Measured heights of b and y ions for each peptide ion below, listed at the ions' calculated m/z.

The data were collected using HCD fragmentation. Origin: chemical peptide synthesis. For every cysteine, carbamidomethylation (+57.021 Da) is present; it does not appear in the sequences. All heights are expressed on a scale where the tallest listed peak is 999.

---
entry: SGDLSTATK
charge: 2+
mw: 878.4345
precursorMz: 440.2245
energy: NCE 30
mz: [145.061, 147.113, 248.160, 260.088, 310.684, 319.198, 373.172, 420.245, 507.277, 620.361, 735.388, 792.410]
intensity: [669, 250, 270, 969, 30, 200, 30, 230, 999, 589, 589, 380]
assignment: ["b_2", "y_1", "y_2", "b_3", "y_6²⁺", "y_3", "b_4", "y_4", "y_5", "y_6", "y_7", "y_8"]

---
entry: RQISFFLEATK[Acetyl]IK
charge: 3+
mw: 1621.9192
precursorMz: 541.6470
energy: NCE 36
mz: [147.113, 260.197, 285.167, 398.251, 430.302, 485.283, 531.350, 602.387, 632.352, 731.430, 779.420, 844.514, 892.504, 991.582, 1021.547]
intensity: [80, 170, 20, 50, 180, 200, 270, 490, 999, 539, 979, 250, 220, 20, 50]
assignment: ["y_1", "y_2", "b_2", "b_3", "y_3", "b_4", "y_4", "y_5", "b_5", "y_6", "b_6", "y_7", "b_7", "y_8", "b_8"]

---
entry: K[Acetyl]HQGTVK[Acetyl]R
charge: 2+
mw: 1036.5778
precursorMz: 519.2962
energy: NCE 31
mz: [175.119, 308.172, 434.243, 436.230, 602.362, 730.421, 867.480]
intensity: [60, 879, 490, 100, 490, 999, 70]
assignment: ["y_1", "b_2", "y_7²⁺", "b_3", "y_5", "y_6", "y_7"]

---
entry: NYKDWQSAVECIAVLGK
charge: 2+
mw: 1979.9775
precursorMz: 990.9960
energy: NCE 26
mz: [147.113, 204.134, 278.114, 317.218, 406.208, 416.287, 487.324, 521.235, 600.408, 707.315, 760.439, 783.356, 832.891, 835.373, 852.443, 889.481, 922.405, 933.975, 988.550, 993.442, 1059.587, 1092.511, 1146.619, 1221.553, 1274.677, 1381.584, 1460.757, 1494.668, 1575.784, 1664.774]
intensity: [80, 450, 280, 809, 60, 290, 330, 599, 50, 350, 260, 400, 160, 430, 999, 599, 160, 240, 350, 230, 320, 270, 809, 130, 320, 70, 380, 80, 390, 180]
assignment: ["y_1", "y_2", "b_2", "y_3", "b_3", "y_4", "y_5", "b_4", "y_6", "b_5", "y_7", "b_13²⁺", "b_14²⁺", "b_6", "y_15²⁺", "y_8", "b_7", "y_16²⁺", "y_9", "b_8", "y_10", "b_9", "y_11", "b_10", "y_12", "b_11", "y_13", "b_12", "y_14", "b_14"]

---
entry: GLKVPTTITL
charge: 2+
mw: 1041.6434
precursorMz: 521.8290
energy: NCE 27
mz: [132.102, 171.113, 233.150, 299.208, 346.234, 349.216, 398.276, 405.758, 447.281, 456.282, 495.329, 596.377, 645.382, 697.424, 744.450, 810.508, 872.545, 911.556]
intensity: [150, 40, 999, 60, 30, 20, 280, 50, 90, 270, 30, 60, 110, 460, 50, 619, 90, 120]
assignment: ["y_1", "b_2", "y_2", "b_3", "y_3", "b_7²⁺", "b_4", "b_8²⁺", "y_4", "b_9²⁺", "b_5", "b_6", "y_6", "b_7", "y_7", "b_8", "y_8", "b_9"]

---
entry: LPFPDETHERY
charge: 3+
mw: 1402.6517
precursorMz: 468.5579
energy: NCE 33
mz: [211.144, 302.646, 338.182, 353.169, 417.691, 467.225, 475.204, 523.731, 597.265, 604.284, 645.791, 705.331, 834.374, 949.401, 1046.454]
intensity: [40, 40, 50, 40, 30, 80, 90, 999, 210, 120, 20, 110, 130, 190, 210]
assignment: ["b_2", "y_4²⁺", "y_2", "y_5²⁺", "y_6²⁺", "y_3", "y_7²⁺", "y_8²⁺", "y_9²⁺", "y_4", "y_10²⁺", "y_5", "y_6", "y_7", "y_8"]

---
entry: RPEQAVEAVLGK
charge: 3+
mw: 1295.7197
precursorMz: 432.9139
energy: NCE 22
mz: [147.113, 204.134, 208.647, 244.166, 254.161, 256.135, 291.653, 308.687, 317.218, 341.188, 358.221, 383.204, 405.709, 416.287, 441.227, 487.324, 511.262, 582.299, 616.366, 681.368, 715.435, 786.472, 810.410, 881.448, 980.516]
intensity: [30, 130, 10, 10, 100, 110, 300, 20, 160, 150, 100, 60, 90, 110, 70, 320, 240, 999, 999, 190, 170, 70, 50, 30, 10]
assignment: ["y_1", "y_2", "y_4²⁺", "y_5²⁺", "b_2", "b_4²⁺", "b_5²⁺", "y_6²⁺", "y_3", "b_6²⁺", "y_7²⁺", "b_3", "b_7²⁺", "y_4", "b_8²⁺", "y_5", "b_4", "b_5", "y_6", "b_6", "y_7", "y_8", "b_7", "b_8", "b_9"]